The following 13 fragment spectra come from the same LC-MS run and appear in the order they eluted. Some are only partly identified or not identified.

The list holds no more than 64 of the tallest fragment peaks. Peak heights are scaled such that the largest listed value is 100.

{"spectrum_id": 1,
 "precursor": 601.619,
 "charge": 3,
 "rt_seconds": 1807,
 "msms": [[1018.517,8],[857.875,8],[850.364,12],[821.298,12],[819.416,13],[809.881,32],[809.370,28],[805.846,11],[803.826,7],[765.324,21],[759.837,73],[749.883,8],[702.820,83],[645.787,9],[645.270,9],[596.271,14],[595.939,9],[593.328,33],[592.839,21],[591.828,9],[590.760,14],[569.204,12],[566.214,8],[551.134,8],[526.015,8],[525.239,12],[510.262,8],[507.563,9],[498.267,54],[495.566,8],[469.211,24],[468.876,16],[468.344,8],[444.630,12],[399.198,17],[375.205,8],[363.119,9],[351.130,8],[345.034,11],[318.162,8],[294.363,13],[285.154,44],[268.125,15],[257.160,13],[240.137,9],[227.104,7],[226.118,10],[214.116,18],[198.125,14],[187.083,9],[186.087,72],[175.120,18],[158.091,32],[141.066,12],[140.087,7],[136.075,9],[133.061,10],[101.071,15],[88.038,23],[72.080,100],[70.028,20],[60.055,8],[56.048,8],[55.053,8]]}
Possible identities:
- NAVNPQMNDSPHPPER (probable)
Theoretical neutral mass: 1801.8166 Da | Species: Haloferax mediterranei | Precursor neutral mass: 1801.835 Da | Order taken from the database: N1-A2, P5-D9, S10-P11, P13-E15
Peak annotations: 72.080 is V immonium | 88.038 is D immonium | 101.071 is Q immonium | 158.091 is a2 | 175.120 is y1 | 186.087 is b2 | 198.125 is internal PQ-CO | 226.118 is internal PQ | 227.104 is internal PE | 257.160 is a3 | 268.125 is b3-NH3 | 285.154 is b3 | 318.162 is y5^2 | 399.198 is b4 | 498.267 is y4 | 595.939 is p-NH3^3 | 596.271 is p-NH3^3+i | 645.787 is y11-NH3^2 | 702.820 is y12^2 | 759.837 is y13^2 | 805.846 is b15-H2O^2 | 809.370 is y14^2 | 819.416 is y7

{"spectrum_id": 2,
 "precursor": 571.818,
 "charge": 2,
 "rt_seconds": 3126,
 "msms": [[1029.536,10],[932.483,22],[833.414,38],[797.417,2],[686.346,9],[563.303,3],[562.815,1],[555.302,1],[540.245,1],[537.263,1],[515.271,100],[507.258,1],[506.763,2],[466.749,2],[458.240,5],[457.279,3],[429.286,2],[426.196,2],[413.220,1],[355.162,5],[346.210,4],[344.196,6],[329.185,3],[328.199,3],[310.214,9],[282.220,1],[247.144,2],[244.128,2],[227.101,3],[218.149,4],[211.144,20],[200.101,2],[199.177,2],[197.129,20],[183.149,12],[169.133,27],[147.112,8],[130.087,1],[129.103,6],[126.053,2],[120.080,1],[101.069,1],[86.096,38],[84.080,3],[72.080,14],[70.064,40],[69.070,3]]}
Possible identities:
- IPVFNPEQAK (secure)
Theoretical neutral mass: 1141.6132 Da | Species: Haloferax mediterranei | Precursor neutral mass: 1141.621 Da | Order taken from the database: N5-E7
Peak annotations: 70.064 is P immonium | 72.080 is V immonium | 84.080 is K-NH3 immonium | 86.096 is L/I immonium | 101.069 is Q immonium | 120.080 is F immonium | 129.103 is y1-H2O | 130.087 is y1-NH3 | 147.112 is y1 | 169.133 is internal PV-CO | 183.149 is a2 | 197.129 is internal PV | 200.101 is internal QA | 211.144 is b2 | 218.149 is y2 | 227.101 is internal PE | 247.144 is internal VF | 282.220 is a3 | 310.214 is b3 | 328.199 is y3-H2O | 329.185 is y3-NH3 | 344.196 is internal PVF | 346.210 is y3 | 355.162 is internal PEQ | 426.196 is internal PEQA | 429.286 is a4 | 457.279 is b4 | 458.240 is internal PVFN | 466.749 is y8^2 | 506.763 is y9-NH3^2 | 515.271 is y9^2 | 562.815 is p-H2O^2 | 563.303 is p-NH3^2 | 686.346 is y6 | 797.417 is b7 | 833.414 is y7 | 932.483 is y8 | 1029.536 is y9

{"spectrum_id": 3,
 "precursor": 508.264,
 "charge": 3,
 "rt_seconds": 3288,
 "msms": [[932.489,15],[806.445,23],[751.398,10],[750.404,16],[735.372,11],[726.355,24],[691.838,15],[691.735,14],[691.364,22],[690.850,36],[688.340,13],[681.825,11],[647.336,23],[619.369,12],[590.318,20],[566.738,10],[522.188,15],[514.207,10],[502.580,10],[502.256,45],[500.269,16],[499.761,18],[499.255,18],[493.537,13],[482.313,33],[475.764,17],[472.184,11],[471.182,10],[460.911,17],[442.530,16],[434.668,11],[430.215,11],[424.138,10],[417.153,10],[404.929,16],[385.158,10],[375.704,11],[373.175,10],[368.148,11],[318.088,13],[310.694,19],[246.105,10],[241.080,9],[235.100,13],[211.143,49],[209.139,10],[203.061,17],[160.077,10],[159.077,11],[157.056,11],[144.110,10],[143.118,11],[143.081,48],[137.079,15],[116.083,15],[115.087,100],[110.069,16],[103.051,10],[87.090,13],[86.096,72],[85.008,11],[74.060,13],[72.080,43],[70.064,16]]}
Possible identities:
- AASDDLTVMHPLPR (secure)
Theoretical neutral mass: 1521.7610 Da | Species: Haloferax mediterranei | Precursor neutral mass: 1521.770 Da | Order taken from the database: D4-L6, T7-V8, P11-R14
Peak annotations: 70.064 is P immonium | 72.080 is V immonium | 74.060 is T immonium | 86.096 is L/I immonium | 110.069 is H immonium | 115.087 is a2 | 143.081 is b2 | 159.077 is internal AS | 211.143 is internal PL | 375.704 is y6^2 | 475.764 is y8^2 | 482.313 is y4 | 502.256 is p-H2O^3 | 502.580 is p-NH3^3 | 619.369 is y5 | 647.336 is y11^2 | 690.850 is y12^2 | 726.355 is y13^2 | 750.404 is y6

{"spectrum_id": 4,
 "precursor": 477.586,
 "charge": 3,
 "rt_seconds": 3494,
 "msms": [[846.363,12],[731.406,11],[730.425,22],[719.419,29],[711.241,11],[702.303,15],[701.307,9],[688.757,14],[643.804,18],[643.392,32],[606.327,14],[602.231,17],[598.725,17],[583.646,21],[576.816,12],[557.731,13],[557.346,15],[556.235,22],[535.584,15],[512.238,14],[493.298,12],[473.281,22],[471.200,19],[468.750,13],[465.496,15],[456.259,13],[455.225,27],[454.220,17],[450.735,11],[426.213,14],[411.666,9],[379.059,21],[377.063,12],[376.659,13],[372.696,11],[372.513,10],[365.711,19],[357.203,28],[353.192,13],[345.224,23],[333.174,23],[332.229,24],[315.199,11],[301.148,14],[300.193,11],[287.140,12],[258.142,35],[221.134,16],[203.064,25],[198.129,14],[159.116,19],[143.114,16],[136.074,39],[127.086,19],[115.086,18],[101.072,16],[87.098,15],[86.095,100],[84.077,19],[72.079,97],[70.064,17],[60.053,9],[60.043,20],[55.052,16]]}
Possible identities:
- GGSVDDAVSGLQGLR (probable)
Theoretical neutral mass: 1429.7161 Da | Species: Haloferax mediterranei | Precursor neutral mass: 1429.736 Da | Order taken from the database: G1-V4, D5-A7, G10-L11, G13-R15
Peak annotations: 72.079 is V immonium | 86.095 is L/I immonium | 87.098 is L/I immonium+i | 101.072 is Q immonium | 258.142 is internal AVS | 301.148 is b4 | 345.224 is y3 | 357.203 is y7-NH3^2 | 365.711 is y7^2 | 456.259 is y4-NH3 | 473.281 is y4 | 602.231 is b7 | 606.327 is y12-H2O^2 | 643.392 is y6 | 701.307 is b8 | 730.425 is y7

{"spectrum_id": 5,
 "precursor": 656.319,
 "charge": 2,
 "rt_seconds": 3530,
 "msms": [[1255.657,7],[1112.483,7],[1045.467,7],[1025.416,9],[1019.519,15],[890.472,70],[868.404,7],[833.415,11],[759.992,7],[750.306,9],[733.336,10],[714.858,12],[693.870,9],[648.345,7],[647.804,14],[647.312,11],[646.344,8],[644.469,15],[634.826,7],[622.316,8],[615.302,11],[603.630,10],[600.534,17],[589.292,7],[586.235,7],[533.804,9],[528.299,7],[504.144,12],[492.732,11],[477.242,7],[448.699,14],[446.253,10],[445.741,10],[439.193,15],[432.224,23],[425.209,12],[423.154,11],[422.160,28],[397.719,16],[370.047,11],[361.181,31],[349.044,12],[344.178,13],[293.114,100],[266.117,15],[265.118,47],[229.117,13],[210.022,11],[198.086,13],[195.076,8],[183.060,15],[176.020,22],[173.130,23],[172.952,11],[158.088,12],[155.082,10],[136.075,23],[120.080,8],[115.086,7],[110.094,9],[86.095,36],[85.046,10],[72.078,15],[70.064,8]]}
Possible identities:
- YEEPFTLAGER (secure)
Theoretical neutral mass: 1310.6143 Da | Species: Haloferax mediterranei | Precursor neutral mass: 1310.623 Da | Order taken from the database: Y1-E2, P4-F5, T6-L7, G9-R11
Peak annotations: 70.064 is P immonium | 86.095 is L/I immonium | 120.080 is F immonium | 136.075 is Y immonium | 265.118 is a2 | 293.114 is b2 | 361.181 is y3 | 422.160 is b3 | 432.224 is y4 | 445.741 is y8^2 | 646.344 is y6 | 647.312 is p-H2O^2 | 647.804 is p-NH3^2 | 890.472 is y8 | 1019.519 is y9

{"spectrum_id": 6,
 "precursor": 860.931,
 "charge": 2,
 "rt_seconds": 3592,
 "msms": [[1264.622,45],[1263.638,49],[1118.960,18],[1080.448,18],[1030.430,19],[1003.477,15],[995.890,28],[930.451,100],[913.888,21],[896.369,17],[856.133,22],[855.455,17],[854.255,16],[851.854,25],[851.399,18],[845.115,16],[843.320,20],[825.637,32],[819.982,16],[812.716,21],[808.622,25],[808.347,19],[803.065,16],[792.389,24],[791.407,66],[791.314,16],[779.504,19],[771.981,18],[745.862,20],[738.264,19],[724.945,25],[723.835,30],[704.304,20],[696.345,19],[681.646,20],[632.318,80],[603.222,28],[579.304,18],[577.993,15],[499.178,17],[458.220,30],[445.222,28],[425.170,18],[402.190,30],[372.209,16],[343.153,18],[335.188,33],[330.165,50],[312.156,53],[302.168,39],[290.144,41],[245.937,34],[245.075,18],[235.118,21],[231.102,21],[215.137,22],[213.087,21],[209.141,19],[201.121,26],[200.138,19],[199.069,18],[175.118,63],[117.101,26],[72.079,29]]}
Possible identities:
- [Acetyl]-STVQPHVPDVSIEDR (secure)
Theoretical neutral mass: 1719.8428 Da | Species: Haloferax mediterranei | Precursor neutral mass: 1719.847 Da | Order taken from the database: S1-T2, P5-V7, P8-D9, V10-E13
Peak annotations: 72.079 is V immonium | 175.118 is y1 | 213.087 is b2-H2O | 231.102 is b2 | 290.144 is y2 | 302.168 is a3 | 312.156 is b3-H2O | 330.165 is b3 | 458.220 is b4 | 632.318 is y11^2 | 696.345 is y12^2 | 791.407 is b7 | 930.451 is y8 | 1003.477 is b9 | 1263.638 is y11

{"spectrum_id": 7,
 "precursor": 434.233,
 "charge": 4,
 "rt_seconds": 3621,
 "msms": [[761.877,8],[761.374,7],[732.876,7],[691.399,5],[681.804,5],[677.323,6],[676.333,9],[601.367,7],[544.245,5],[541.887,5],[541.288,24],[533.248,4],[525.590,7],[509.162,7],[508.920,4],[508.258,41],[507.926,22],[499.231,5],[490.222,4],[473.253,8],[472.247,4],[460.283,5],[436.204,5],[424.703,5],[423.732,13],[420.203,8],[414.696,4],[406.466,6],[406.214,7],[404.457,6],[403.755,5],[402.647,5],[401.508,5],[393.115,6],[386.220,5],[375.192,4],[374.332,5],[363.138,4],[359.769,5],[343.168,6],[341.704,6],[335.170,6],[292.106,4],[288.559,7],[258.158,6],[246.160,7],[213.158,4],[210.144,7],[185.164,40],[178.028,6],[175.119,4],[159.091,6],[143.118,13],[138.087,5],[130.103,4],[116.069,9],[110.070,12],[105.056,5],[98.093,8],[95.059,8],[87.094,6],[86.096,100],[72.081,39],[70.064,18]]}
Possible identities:
- LVGLGDRPLHWDEAR (secure)
Theoretical neutral mass: 1732.9009 Da | Species: Haloferax mediterranei | Precursor neutral mass: 1732.903 Da | Order taken from the database: L1-V2, G5-W11
Peak annotations: 70.064 is P immonium | 72.081 is V immonium | 86.096 is L/I immonium | 110.070 is H immonium | 159.091 is W immonium | 175.119 is y1 | 185.164 is a2 | 213.158 is b2 | 246.160 is y2 | 375.192 is y3 | 490.222 is y4 | 507.926 is y13^3 | 676.333 is y11^2 | 732.876 is y12^2 | 761.374 is y13^2 | 761.877 is y13^2+i

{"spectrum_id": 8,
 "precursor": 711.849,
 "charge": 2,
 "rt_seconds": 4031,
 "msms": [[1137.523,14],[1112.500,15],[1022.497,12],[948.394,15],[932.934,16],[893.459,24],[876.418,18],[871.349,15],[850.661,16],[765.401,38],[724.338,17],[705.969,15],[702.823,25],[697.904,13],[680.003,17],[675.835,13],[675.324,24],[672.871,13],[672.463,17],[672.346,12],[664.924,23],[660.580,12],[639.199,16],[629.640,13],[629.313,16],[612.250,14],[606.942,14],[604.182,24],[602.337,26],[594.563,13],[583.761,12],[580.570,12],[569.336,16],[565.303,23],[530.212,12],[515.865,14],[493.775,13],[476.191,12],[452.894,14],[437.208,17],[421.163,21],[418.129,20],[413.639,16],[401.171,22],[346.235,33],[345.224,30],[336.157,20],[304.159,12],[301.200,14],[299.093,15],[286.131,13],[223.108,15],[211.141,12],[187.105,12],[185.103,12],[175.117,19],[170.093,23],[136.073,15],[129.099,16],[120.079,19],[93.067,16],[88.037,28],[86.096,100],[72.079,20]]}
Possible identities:
- DGLDEQYAWGLR (probable)
Theoretical neutral mass: 1421.6575 Da | Species: Haloferax mediterranei | Precursor neutral mass: 1421.683 Da | Order taken from the database: D1-L3, A8-W9, G10-L11
Peak annotations: 86.096 is L/I immonium | 136.073 is Y immonium | 175.117 is y1 | 345.224 is y3 | 401.171 is b4 | 530.212 is b5 | 602.337 is y5 | 702.823 is p-H2O^2 | 765.401 is y6 | 893.459 is y7 | 1022.497 is y8 | 1137.523 is y9

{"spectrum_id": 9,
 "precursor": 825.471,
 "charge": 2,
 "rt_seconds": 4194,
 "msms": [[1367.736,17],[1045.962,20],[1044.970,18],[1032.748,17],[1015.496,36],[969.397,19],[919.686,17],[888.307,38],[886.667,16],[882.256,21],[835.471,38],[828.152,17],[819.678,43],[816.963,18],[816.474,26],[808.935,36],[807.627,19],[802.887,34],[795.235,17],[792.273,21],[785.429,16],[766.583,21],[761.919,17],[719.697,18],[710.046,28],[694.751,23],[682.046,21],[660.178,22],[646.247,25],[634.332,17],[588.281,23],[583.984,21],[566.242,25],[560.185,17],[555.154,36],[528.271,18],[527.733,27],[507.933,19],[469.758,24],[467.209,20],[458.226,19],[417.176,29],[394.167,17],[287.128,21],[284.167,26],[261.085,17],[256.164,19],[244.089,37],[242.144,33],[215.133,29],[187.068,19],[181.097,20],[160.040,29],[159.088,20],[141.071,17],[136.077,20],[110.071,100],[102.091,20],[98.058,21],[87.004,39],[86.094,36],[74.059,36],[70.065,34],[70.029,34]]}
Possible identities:
- LREELPSLESLVHK (uncertain)
Precursor neutral mass: 1648.927 Da
Peak annotations: 70.065 is P immonium | 86.094 is L/I immonium | 110.071 is H immonium | 284.167 is y2 | 528.271 is b4 | 816.474 is p-H2O^2 | 816.963 is p-NH3^2

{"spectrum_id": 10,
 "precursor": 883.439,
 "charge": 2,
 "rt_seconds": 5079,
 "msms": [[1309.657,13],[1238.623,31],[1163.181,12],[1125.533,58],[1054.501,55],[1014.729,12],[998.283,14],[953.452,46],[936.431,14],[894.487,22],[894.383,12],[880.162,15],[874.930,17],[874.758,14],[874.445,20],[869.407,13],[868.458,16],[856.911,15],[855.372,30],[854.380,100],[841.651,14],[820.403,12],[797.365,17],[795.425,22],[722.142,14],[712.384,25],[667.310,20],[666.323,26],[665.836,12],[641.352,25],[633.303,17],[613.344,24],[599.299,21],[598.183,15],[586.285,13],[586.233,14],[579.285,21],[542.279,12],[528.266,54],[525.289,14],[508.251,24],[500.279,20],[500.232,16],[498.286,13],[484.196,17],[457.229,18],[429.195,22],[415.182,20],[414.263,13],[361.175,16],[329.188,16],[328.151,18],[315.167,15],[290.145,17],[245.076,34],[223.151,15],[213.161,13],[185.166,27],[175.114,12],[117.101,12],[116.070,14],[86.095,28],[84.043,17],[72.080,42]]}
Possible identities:
- IVDEALATVGMSAFADR (secure)
Theoretical neutral mass: 1764.8716 Da | Species: Haloferax mediterranei | Precursor neutral mass: 1764.863 Da | Order taken from the database: I1-V2, D3-E4, F14-A15, D16-R17
Peak annotations: 72.080 is V immonium | 84.043 is E-H2O immonium | 86.095 is L/I immonium | 185.166 is a2 | 213.161 is b2 | 245.076 is internal DE | 290.145 is y2 | 415.182 is internal VDEA | 429.195 is internal DEAL | 457.229 is b4 | 508.251 is y4 | 528.266 is b5 | 579.285 is y5 | 641.352 is b6 | 666.323 is y6 | 712.384 is b7 | 795.425 is b8-H2O | 797.365 is y7 | 854.380 is y8 | 874.445 is p-H2O^2 | 874.930 is p-NH3^2 | 894.487 is b9-H2O | 936.431 is y9-NH3 | 953.452 is y9 | 1054.501 is y10 | 1125.533 is y11 | 1238.623 is y12 | 1309.657 is y13

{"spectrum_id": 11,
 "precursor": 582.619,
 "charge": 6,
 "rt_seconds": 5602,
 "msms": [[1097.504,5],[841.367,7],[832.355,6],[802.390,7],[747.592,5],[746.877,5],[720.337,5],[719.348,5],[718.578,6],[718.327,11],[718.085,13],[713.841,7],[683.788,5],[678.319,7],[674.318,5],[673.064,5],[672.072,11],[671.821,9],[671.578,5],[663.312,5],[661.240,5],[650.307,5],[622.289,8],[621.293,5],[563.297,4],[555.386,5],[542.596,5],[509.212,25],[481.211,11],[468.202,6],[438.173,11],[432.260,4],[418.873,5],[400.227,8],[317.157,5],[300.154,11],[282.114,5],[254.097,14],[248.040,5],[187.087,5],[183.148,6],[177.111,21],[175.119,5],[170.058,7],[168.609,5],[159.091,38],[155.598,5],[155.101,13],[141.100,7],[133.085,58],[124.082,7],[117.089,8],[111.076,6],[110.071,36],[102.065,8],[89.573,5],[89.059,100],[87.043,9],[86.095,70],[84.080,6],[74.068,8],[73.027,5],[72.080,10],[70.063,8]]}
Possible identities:
- HDQGALWGSHPILALDVWEHSYYHDYGPAR (probable)
Theoretical neutral mass: 3489.6279 Da | Precursor neutral mass: 3489.670 Da | Order taken from the database: H1-G4, W7-I12, L13-H24, G27-A29
Peak annotations: 70.063 is P immonium | 72.080 is V immonium | 86.095 is L/I immonium | 110.071 is H immonium | 159.091 is W immonium | 175.119 is y1 | 300.154 is internal ALD | 400.227 is y4 | 438.173 is b4 | 468.202 is b9-NH3^2 | 481.211 is y8-NH3^2 | 509.212 is b5 | 563.297 is y5 | 622.289 is b6 | 650.307 is b12^2 | 678.319 is y6 | 832.355 is y13-NH3^2

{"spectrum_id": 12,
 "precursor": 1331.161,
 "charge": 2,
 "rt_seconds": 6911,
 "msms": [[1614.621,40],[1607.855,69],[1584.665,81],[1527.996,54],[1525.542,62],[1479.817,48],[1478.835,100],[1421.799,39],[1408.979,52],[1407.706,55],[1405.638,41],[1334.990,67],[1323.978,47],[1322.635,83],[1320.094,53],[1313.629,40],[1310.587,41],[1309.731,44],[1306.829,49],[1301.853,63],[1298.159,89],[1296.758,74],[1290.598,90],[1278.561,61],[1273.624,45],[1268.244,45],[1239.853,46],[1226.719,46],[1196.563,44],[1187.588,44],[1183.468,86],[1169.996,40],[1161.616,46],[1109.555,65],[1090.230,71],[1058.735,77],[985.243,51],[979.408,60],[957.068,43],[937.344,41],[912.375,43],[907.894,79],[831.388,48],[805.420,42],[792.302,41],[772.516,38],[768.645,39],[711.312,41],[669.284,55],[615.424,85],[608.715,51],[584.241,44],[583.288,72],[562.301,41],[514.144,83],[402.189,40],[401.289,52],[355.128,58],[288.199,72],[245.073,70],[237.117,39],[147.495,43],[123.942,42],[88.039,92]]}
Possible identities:
- DGDDELFYVEGIGEDVHGVTLLLR (probable)
Theoretical neutral mass: 2660.2970 Da | Precursor neutral mass: 2660.307 Da | Order taken from the database: G2-D3, D4-F7, Y8-V9, I12-V19, T20-L21, L23-R24
Peak annotations: 88.039 is a1 | 288.199 is y2 | 401.289 is y3 | 514.144 is b5-H2O | 615.424 is y5 | 792.302 is b7 | 937.344 is b8-H2O | 1183.468 is b10 | 1187.588 is y21^2 | 1273.624 is y23^2 | 1322.635 is p-NH3^2 | 1421.799 is y13 | 1478.835 is y14 | 1607.855 is y15

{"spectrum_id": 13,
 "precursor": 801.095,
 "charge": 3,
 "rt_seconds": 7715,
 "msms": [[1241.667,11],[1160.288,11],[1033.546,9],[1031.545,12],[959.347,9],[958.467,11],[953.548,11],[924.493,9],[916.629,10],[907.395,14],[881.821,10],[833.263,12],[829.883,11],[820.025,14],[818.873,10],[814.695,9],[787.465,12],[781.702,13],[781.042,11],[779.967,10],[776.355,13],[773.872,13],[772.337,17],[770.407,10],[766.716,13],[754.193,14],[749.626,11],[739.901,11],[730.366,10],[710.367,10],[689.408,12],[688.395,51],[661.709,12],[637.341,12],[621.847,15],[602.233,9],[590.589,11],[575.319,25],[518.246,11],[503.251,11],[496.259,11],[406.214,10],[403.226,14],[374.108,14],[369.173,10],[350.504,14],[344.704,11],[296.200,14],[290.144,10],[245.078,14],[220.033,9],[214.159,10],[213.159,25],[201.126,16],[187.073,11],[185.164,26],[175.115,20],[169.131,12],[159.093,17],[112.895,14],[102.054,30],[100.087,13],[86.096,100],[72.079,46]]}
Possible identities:
- VITEEGVTIADIEDEVIATIDR (probable)
Theoretical neutral mass: 2400.2272 Da | Species: Haloferax mediterranei | Precursor neutral mass: 2400.263 Da | Order taken from the database: V1-I2, T3-I9, A10-D11, D14-E15, A18-T19, D21-R22
Peak annotations: 72.079 is V immonium | 86.096 is L/I immonium | 102.054 is E immonium | 185.164 is a2 | 187.073 is internal EG | 213.159 is b2 | 245.078 is internal ED | 290.144 is y2 | 296.200 is b3-H2O | 344.704 is y6^2 | 403.226 is y3 | 575.319 is y5 | 637.341 is y11^2 | 688.395 is y6 | 710.367 is b7-H2O | 730.366 is y13^2 | 787.465 is y7 | 924.493 is b9-H2O | 1031.545 is y9 | 1241.667 is b12

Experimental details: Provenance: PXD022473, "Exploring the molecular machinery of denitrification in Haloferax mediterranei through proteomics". Species: Haloferax mediterranei ATCC 33500. For digestion, trypsin was used. MS2 fragmentation method: CID.